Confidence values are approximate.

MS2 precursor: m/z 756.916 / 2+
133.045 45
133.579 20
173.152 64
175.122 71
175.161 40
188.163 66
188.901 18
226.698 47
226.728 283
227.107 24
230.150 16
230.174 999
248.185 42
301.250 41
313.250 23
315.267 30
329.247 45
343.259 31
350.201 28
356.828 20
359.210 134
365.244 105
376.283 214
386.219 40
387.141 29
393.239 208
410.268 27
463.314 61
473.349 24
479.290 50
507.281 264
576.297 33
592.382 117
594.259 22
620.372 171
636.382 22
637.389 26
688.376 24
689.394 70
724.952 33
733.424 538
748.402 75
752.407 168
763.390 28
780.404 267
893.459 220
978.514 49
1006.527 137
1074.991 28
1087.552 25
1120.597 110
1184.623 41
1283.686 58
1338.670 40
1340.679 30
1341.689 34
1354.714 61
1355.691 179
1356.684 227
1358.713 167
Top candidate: [TMT6plex]-YNLC[Carbamidomethyl]PEMK[TMT6plex]
Reliability: confident, 99%
Elemental formula: C61[13C]8H111N13[15N]2O18S2; Calculated monoisotopic mass: 1511.7882 Da; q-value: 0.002; Source protein: Sorbitol dehydrogenase (SDH, Q9FJ95); Order not shown by the fragments: P5-M7
Peak identities:
m/z 133.045: Imm-C(cam)
m/z 227.107: PE internal
m/z 230.174: whole tag
m/z 365.244: a1
m/z 376.283: y1
m/z 387.141: C[Carbamidomethyl]PE internal
m/z 393.239: b1
m/z 479.290: a2
m/z 507.281: b2
m/z 592.382: a3
m/z 620.372: b3
m/z 733.424: y4
m/z 748.402: parent-NH3^2+
m/z 752.407: a4
m/z 780.404: b4
m/z 893.459: y5
m/z 1120.597: y7

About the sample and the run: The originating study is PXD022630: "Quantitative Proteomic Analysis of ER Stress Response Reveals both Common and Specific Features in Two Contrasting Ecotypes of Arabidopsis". The sample was taken from Arabidopsis thaliana. For digestion, trypsin was used. MS2 spectra: HCD, acquired on Q Exactive.